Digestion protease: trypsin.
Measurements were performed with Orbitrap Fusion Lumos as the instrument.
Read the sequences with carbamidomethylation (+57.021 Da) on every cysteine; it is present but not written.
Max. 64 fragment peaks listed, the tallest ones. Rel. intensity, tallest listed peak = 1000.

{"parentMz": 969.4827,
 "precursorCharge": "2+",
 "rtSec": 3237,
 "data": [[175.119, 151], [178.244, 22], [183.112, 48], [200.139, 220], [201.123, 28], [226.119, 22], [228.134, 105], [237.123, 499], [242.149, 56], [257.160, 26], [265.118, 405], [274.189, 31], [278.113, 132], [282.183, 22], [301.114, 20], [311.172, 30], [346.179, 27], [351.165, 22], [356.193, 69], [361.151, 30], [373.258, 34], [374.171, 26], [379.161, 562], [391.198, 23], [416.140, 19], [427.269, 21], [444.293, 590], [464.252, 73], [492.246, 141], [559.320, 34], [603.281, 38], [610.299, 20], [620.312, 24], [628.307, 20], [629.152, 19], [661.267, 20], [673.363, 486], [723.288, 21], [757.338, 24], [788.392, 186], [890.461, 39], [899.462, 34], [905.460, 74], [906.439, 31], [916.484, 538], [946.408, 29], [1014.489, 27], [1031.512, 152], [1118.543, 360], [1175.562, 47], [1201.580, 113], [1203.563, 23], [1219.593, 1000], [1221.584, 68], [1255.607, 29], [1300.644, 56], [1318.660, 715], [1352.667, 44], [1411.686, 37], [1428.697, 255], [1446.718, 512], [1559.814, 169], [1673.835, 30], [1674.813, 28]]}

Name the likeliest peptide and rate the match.
TYNIQLNSDKDSDAVVR
Probability: 0.95

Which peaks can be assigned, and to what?
175.119 (y1), 274.189 (y2), 373.258 (y3), 444.293 (y4), 559.320 (y5), 1318.660 (y12), 1446.718 (y13), 1559.814 (y14), 1673.835 (y15), 265.118 (b2), 379.161 (b3), 492.246 (b4), 257.160 (y2-17), 427.269 (y4-17), 1300.644 (y12-18), 1428.697 (y13-18), 361.151 (b3-18), 237.123 (a2), 351.165 (a3), 464.252 (a4), 200.139 (internal NI-28), 228.134 (internal NI), 242.149 (internal IQ), 278.113 (internal YN), 356.193 (internal NIQ), 391.198 (internal YNI)

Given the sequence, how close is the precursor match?
Calculated m/z: 969.4818; error: +0.9 ppm.

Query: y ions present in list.
y1, y2, y3, y4, y5, y12, y13, y14 and y15.